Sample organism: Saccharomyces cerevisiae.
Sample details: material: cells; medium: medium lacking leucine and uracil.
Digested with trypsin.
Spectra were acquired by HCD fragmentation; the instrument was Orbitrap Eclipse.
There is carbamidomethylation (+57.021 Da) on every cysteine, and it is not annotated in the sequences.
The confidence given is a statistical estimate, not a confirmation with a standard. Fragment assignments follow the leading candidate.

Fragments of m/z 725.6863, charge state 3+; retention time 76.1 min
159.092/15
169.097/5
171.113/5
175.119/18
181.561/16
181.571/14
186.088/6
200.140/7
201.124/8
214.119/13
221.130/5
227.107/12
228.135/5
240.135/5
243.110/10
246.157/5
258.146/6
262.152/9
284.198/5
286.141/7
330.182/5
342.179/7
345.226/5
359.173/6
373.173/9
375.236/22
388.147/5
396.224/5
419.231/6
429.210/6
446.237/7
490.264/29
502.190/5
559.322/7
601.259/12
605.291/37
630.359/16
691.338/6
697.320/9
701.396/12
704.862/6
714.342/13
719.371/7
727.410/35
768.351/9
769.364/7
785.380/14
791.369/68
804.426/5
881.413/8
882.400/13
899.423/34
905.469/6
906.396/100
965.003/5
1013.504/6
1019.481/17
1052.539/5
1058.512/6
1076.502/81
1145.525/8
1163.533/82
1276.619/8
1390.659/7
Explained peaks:
ion	m/z
Imm-W	159.092
internal GL	171.113
y1	175.119
internal AN	186.088
internal NL-CO	200.140
internal LS	201.124
b2	214.119
internal NL	228.135
internal LSG-H2O	240.135
internal NQ	243.110
internal LSG	258.146
y2	262.152
internal GDL	286.141
b3	342.179
internal SGDL	373.173
y3	375.236
internal QSGD	388.147
b4	429.210
y4	490.264
b6	601.259
y5	605.291
b7-NH3	697.320
b7	714.342
b8-NH3	768.351
b8	785.380
y6	791.369
b9-H2O	881.413
b9-NH3	882.400
b9	899.423
y7	906.396
y8	1019.481
y9	1076.502
y10-H2O	1145.525
y10	1163.533
y11	1276.619
y12	1390.659
Matches: {"VNQSGDLANLSGLDWDDLSR": "secure"}
PTMs: none
Precursor mass error: +6.0 ppm
Bond coverage: 17 of 19
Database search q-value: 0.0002
From protein: Prolyl 3,4-dihydroxylase TPA1 (TPA1, P40032)
Location: 90-109
Species: Saccharomyces cerevisiae
Measured neutral mass: 2174.037 Da